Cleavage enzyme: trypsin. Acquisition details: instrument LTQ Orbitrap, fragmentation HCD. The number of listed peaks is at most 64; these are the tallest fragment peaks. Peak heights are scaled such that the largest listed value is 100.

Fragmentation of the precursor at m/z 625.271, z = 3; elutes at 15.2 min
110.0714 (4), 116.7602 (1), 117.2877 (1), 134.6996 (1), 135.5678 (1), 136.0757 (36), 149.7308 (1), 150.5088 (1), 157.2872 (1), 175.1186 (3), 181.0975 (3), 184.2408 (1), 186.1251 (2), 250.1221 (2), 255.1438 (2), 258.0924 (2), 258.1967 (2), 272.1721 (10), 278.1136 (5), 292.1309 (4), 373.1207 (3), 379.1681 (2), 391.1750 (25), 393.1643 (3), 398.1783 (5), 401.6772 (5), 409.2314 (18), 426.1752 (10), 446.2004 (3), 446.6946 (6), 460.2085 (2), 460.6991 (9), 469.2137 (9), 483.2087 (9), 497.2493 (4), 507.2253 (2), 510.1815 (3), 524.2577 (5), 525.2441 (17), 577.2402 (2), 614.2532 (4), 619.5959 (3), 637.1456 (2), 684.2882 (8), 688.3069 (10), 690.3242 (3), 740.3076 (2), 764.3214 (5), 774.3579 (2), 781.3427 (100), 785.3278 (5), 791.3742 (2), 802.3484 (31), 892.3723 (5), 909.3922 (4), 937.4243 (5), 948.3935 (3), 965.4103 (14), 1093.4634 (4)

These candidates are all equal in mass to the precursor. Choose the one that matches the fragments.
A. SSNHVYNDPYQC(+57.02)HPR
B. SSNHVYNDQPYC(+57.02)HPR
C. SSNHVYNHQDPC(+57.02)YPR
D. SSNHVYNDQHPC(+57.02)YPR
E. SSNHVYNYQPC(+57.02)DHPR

E; SSNHVYNYQPC(+57.02)DHPR. How many b and y ions match? 8 for A, 8 for B, 7 for C, 7 for D and 16 for E.

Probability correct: 99%
Peaks accounted for: 175.1186 is y1, 272.1721 is y2, 409.2314 is y3, 524.2577 is y4, 684.2882 is y5, 781.3427 is y6, 391.1750 is y6++, 909.3922 is y7, 426.1752 is b4, 525.2441 is b5, 688.3069 is b6, 802.3484 is b7, 401.6772 is b7++, 965.4103 is b8, 483.2087 is b8++, 1093.4634 is b9, 255.1438 is y2-NH3, 764.3214 is y6-NH3, 892.3723 is y7-NH3, 446.2004 is y7-H2O++, 446.6946 is y7-NH3++, 507.2253 is b5-H2O, 785.3278 is b7-NH3, 393.1643 is b7-NH3++, 948.3935 is b8-NH3, 398.1783 is a4, 497.2493 is a5, 774.3579 is a7, 619.5959 is prec-NH3+++, 258.0924 is int PC(+57.02), 278.1136 is int YN, 292.1309 is int YQ, 373.1207 is int PC(+57.02)D, 110.0714 is H immonium, 136.0757 is Y immonium